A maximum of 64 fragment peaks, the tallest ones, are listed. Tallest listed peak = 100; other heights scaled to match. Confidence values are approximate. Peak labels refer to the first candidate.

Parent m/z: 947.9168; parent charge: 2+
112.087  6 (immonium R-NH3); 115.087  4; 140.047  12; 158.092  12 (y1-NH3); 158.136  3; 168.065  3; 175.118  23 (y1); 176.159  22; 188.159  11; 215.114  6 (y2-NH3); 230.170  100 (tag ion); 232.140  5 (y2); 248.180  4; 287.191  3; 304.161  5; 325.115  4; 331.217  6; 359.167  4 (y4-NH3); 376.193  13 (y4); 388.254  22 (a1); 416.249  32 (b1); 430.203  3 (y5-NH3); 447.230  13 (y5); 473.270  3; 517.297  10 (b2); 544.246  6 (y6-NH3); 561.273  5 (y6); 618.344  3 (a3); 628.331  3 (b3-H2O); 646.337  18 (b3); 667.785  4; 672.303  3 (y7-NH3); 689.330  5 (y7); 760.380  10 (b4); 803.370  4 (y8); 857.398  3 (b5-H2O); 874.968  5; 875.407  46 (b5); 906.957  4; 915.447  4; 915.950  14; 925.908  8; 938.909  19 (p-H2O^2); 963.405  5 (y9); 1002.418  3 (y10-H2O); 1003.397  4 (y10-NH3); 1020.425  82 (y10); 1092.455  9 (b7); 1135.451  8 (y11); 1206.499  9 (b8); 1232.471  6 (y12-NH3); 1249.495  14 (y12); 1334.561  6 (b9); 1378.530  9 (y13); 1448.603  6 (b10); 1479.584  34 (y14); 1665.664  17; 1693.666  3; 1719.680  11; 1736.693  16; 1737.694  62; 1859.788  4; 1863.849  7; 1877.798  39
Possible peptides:
- (+229.16)-WTENDGC(+57.02)NQNAGSGR	99%
Monoisotopic mass: 1893.8227 Da; Share of listed intensity explained: 67%; Cleavages seen: 13 of 14; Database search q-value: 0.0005; Protein: non-specific serine/threonine protein kinase (NEMVEDRAFT_v1g171208, A7SJE6); Organism: Nematostella vectensis; Stretches of unproven order: G12-S13

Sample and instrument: Sample origin: Nematostella vectensis. Experimental condition: material: decellularized mesoglea (extracellular matrix). The digestion used trypsin. Data were collected on Q Exactive.